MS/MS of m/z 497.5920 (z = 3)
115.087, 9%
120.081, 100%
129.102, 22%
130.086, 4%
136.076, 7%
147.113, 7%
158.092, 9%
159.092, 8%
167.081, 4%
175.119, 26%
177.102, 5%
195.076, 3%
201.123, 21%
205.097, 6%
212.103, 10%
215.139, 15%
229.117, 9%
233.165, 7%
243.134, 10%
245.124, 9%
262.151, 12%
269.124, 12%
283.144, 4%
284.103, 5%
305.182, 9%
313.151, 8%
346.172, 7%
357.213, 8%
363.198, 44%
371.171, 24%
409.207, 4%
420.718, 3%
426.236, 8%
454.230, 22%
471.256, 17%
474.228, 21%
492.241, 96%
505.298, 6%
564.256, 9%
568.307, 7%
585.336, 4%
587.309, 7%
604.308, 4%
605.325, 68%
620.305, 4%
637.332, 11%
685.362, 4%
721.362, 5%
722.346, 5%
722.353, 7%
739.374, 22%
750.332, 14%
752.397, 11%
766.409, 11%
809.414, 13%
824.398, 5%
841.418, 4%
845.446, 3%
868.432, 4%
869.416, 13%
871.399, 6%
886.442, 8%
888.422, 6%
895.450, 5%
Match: KLDNPNGFIETSR
Posterior probability: 99%
Modifications: none
Formula: C64H103N19O22
Mass error: +1.1 ppm
Cleavages seen: 10 of 12
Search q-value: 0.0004
Order not fixed by the main ion series: K1-D3
Assigned peaks: imm F 120.081, y1-17 158.092, y1 175.119, int. GF-28 177.102, int. LD-28 201.123, int. GF 205.097, int. NP 212.103, int. IE-28 215.139, int. LD 229.117, int. IE 243.134, y2-17 245.124, y2 262.151, int. PNG 269.124, y3-17 346.172, b3 357.213, y3 363.198, b4-17 454.230, b4 471.256, y4-18 474.228, y4 492.241, b5 568.307, y5-18 587.309, y5 605.325, b7-18 721.362, b7-17 722.346, b7 739.374, y6 752.397, y7 809.414, b8-18 868.432, b8-17 869.416, b8 886.442

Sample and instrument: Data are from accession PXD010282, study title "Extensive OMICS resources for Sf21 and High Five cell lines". The study's record names Spodoptera frugiperda and Trichoplusia ni. Experimental condition: strain: Sf21; material: cells; extract: tryptic peptides, high pH reversed-phase prefractionated; method: MaxQuant Andromeda peak list, HCD FTMS. Proteolysis: trypsin. Fragments with a clear isotope pattern were recalculated as singly charged ions.